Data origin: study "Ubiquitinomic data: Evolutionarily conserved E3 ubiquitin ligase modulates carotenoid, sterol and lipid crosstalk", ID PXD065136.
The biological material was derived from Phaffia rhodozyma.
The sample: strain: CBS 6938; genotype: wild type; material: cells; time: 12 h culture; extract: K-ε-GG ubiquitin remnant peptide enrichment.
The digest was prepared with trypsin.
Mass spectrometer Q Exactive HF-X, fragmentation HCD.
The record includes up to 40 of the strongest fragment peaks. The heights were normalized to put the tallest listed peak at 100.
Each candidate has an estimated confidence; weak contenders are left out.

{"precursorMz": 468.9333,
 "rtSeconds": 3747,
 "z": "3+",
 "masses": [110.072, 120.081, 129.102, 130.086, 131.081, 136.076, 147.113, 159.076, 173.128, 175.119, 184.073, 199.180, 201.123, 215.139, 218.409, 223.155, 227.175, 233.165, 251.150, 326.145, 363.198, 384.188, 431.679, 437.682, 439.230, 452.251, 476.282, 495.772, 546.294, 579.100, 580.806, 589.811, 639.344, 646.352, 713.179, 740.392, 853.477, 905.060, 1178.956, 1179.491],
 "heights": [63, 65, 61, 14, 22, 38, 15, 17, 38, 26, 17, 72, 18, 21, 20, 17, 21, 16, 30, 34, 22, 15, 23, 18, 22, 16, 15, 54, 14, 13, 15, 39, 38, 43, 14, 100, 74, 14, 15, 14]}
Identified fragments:
175.12,y1
363.20,y3
476.28,y4
639.34,y5
740.39,y6
853.48,y7
495.77,y8²⁺
546.29,y9²⁺
589.81,y10²⁺
646.35,y11²⁺
227.18,b2
580.81,y10-H2O²⁺
199.18,a2
173.13,internal LS-CO
201.12,internal LS
215.14,internal LT
223.16,internal HL-CO
251.15,internal HL
326.15,internal STH
439.23,internal LSTH
110.07,imm H
136.08,imm Y
Top hit: ILSTHLTYLSTR - confident
PTMs: none | Formula: C63H105N17O19 | Intensity explained: 68% | Bond coverage: 10 of 11 | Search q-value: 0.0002 | Source protein: ER to golgi transport protein/RAD50-interacting protein 1 (A0A0F7SSE0) | Protein's organism: Phaffia rhodozyma | Stretches of unproven order: S10-T11